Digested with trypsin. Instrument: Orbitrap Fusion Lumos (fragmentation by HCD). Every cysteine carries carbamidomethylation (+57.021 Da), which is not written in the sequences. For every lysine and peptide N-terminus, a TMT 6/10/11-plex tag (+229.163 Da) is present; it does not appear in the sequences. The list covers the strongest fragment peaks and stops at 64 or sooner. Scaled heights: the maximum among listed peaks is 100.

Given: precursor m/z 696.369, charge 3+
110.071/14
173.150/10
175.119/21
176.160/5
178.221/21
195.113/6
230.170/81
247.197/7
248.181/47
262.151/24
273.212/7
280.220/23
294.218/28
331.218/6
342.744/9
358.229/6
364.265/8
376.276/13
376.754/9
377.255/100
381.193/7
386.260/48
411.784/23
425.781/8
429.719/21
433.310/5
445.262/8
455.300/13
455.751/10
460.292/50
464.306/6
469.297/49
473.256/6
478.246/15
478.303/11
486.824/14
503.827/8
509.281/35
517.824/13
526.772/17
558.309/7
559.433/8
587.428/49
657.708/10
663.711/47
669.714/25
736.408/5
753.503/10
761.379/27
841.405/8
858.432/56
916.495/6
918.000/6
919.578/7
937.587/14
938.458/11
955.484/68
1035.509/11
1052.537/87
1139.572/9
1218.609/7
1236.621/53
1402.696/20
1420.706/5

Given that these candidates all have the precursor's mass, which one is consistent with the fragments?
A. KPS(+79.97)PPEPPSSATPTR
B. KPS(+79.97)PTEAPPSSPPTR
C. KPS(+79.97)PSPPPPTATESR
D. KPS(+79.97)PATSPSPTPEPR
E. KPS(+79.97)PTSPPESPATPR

The answer is C, KPS(+79.97)PSPPPPTATESR. How many b and y ions match? 6 for A, 6 for B, 15 for C, 6 for D and 6 for E.

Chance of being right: 99%
Fragment ions: 175.119 = y1, 195.113 = PP internal, 230.170 = intact tag, 262.151 = y2, 294.218 = b1++, 342.744 = b2++, 377.255 = b3-H3PO4++, 381.193 = y7++, 425.781 = b4-H3PO4++, 429.719 = y8++, 469.297 = b5-H3PO4++, 478.246 = y9++, 509.281 = b5-H2O++, 517.824 = b6-H3PO4++, 526.772 = y10++, 559.433 = a1, 587.428 = b1, 663.711 = p-H3PO4+++, 753.503 = b3-H3PO4, 761.379 = y7, 841.405 = y8-NH3, 858.432 = y8, 937.587 = b5-H3PO4, 938.458 = y9-NH3, 955.484 = y9, 1035.509 = y10-NH3, 1052.537 = y10, 1139.572 = y11, 1218.609 = y12-H2O, 1236.621 = y12, 1402.696 = y14-H3PO4